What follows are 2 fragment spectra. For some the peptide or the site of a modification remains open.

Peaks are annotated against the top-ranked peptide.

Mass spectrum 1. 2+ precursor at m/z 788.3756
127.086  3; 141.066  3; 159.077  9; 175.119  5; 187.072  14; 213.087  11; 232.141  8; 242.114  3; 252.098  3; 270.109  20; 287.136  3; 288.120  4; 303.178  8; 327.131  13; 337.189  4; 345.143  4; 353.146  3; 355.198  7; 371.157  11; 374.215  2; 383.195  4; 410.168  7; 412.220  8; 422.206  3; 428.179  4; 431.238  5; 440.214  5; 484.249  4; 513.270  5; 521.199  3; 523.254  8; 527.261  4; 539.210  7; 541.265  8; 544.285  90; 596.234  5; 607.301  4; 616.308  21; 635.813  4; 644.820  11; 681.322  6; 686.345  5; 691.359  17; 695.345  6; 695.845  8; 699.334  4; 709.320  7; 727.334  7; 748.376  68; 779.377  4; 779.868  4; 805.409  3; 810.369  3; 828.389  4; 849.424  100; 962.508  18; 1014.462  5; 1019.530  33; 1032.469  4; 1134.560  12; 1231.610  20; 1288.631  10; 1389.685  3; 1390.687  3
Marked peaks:
ion	m/z
int TG-H2O	141.066
int TG	159.077
y1	175.119
y2	232.141
int P(ox)GA	242.114
y3	303.178
y4	374.215
y5	431.238
y6-NH3	527.261
b6-H2O	539.210
y6	544.285
b7-H2O	596.234
y7	691.359
a8	699.334
b8-H2O	709.320
b8	727.334
y8	748.376
p-H2O++	779.377
p-NH3++	779.868
b9-H2O	810.369
y9	849.424
y10	962.508
b11-H2O	1014.462
y11	1019.530
b11	1032.469
Top candidate: GDTGP(ox)P(ox)GLTGFP(ox)GAAGR
How sure: 65%

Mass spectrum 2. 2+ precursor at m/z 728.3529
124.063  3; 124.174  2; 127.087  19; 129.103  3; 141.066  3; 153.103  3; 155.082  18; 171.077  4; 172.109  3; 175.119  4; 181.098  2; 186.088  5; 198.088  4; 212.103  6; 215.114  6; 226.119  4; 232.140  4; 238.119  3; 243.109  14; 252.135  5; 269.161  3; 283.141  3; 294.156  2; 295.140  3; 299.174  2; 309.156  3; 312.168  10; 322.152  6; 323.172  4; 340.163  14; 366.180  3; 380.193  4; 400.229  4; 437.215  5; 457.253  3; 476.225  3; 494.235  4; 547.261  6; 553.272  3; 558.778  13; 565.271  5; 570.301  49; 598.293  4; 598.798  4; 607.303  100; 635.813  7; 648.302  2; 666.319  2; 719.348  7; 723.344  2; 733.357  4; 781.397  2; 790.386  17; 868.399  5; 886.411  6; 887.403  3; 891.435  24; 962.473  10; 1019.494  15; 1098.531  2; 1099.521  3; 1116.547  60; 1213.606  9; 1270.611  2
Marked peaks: -
Top candidate: no peptide assigned

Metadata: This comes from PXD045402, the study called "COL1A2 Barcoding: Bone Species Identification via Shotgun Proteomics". Experimental condition: material: bone; organism: Xiphias gladius (swordfish); extract: EDTA-decalcified, heat-gelatinized collagen, trypsin digest. Proteolysis: trypsin. How were the spectra acquired? On Q Exactive, using HCD.